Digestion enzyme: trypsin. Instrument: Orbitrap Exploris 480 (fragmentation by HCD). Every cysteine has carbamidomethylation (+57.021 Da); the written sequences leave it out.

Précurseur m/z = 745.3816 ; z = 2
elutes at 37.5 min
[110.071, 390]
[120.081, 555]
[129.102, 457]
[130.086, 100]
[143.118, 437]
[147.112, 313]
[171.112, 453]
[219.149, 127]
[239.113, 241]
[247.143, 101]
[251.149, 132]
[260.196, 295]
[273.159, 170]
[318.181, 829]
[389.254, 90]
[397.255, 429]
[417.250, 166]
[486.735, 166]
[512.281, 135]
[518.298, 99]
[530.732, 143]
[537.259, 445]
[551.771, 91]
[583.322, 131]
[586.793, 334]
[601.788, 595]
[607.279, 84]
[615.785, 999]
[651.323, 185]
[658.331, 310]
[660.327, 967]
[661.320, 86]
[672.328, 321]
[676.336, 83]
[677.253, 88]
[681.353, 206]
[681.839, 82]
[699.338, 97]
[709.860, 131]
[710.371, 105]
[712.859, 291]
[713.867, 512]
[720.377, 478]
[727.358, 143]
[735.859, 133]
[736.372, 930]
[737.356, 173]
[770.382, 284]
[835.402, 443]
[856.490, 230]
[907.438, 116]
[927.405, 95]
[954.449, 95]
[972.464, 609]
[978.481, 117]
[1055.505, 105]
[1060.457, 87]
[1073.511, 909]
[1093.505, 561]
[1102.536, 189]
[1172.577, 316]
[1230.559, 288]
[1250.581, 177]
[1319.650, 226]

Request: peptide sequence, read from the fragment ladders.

With m/z 745.3816 and charge 2+, the precursor has a neutral mass of 1488.749 Da.

y ions read from the C-terminal end; the starting point is water plus a proton (19.018):
y1 147.112: +128.094 = K
y2 260.196: +113.084 = L/I
y3 397.255: +137.059 = H
y4 512.281: +115.026 = D
y5 583.322: +71.041 = A
y6 720.377: +137.055 = H
y7 835.402: +115.025 = D
y8 972.464: +137.062 = H
y9 1073.511: +101.047 = T
y10 1172.577: +99.066 = V
y11 1319.650: +147.073 = F
Intact peptide (MH+) less the final y ion: 170.11 = a gap, perhaps A + V, or G + L/I

b ladder, read from the N-terminal end, beginning with a proton (1.007):
b2 171.112: +170.105 = a gap, perhaps A + V, or G + L/I
b3 318.181: +147.069 = F
b4 417.250: +99.069 = V
b5 518.298: +101.048 = T
b7 770.382: +252.084 = a gap, perhaps D + H
b8 907.438: +137.056 = H
b9 978.481: +71.043 = A
b10 1093.505: +115.024 = D
b11 1230.559: +137.054 = H
The whole peptide (MH+ - H2O) lies 241.19 above the last b ion, matching a gap, perhaps K + L/I

Putting the steps together: [gap 170.105]FVTHDHADHLK. This is not a full sequence. Each L may be isoleucine.

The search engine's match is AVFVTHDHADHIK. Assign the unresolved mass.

170.105: AV, 170.106 by calculation
Peptide mass: 1488.747 Da (calculated).

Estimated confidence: near certain
Marked peaks:
110.071: imm. H
120.081: imm. F
129.102: y1-18
130.086: y1-17
143.118: a2
147.112: y1
171.112: b2
219.149: VF-28 internal
239.113: TH internal
247.143: VF internal
251.149: HI internal
260.196: y2
318.181: b3
389.254: a4
397.255: y3
417.250: b4
486.735: y8^2+
512.281: y4
518.298: b5
537.259: y9^2+
583.322: y5
586.793: y10^2+
615.785: b11^2+
651.323: y11-18^2+
660.327: y11^2+
672.328: b12^2+
709.860: y12^2+
720.377: y6
736.372: p-18^2+
770.382: b7
835.402: y7
907.438: b8
954.449: y8-18
972.464: y8
978.481: b9
1055.505: y9-18
1073.511: y9
1093.505: b10
1172.577: y10
1230.559: b11
1319.650: y11